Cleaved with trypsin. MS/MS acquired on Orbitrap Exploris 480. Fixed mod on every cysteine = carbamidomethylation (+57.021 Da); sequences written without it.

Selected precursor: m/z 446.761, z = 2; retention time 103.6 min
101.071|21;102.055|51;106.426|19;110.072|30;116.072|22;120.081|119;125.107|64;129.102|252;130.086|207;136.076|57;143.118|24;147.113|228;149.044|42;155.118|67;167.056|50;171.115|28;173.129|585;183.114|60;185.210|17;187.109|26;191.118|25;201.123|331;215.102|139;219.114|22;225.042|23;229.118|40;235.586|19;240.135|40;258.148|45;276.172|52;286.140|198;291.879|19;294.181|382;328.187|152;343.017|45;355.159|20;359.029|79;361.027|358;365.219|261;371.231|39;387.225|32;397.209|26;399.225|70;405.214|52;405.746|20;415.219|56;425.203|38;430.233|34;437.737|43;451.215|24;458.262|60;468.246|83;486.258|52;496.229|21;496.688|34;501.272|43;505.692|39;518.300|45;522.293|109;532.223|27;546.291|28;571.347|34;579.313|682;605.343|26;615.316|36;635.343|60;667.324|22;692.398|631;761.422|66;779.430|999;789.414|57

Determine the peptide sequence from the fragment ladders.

The precursor's neutral mass is 891.507 Da, given m/z 446.761 and charge 2+.

Starting from water plus a proton (19.018), the y series reads from the C-terminus:
y ion 522.293: +503.275 = a gap of unknown composition
y ion 692.398: +170.105 = a gap that may be A + V, or G + L/I (this step gives no order)
y ion 779.430: +87.032 = S
Between the last y ion and the whole peptide (MH+): 113.08 = L/I

b ladder from the N-terminus, baseline proton = 1.007:
b2 201.123: +200.116 = a gap that may be L/I + S, or T + V (this step gives no order)
b3 258.148: +57.025 = G
b4 371.231: +113.083 = L/I
b5 486.258: +115.027 = D
b7 761.422: +275.164 = a gap that may be F + K (this step gives no order)
Difference between MH+ less water and the last b ion: 113.08 = L/I

These steps get as far as LSGLD[gap 275.164]L, leaving the gaps open. L is written for L/I.

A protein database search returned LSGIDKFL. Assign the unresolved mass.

The gap of 275.164 is KF, calculated 275.163.
Its calculated mass is 891.507 Da, and the precursor gives 891.507.

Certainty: near certain
Ions assigned:
- F immonium, 120.081
- GI-CO internal, 143.118
- GI internal, 171.115
- a2, 173.129
- b2-H2O, 183.114
- b2, 201.123
- ID internal, 229.118
- b3-H2O, 240.135
- b3, 258.148
- KF internal, 276.172
- GID internal, 286.140
- b4, 371.231
- a5, 458.262
- b5-H2O, 468.246
- b5, 486.258
- y4, 522.293
- y6, 692.398
- b7, 761.422
- y7, 779.430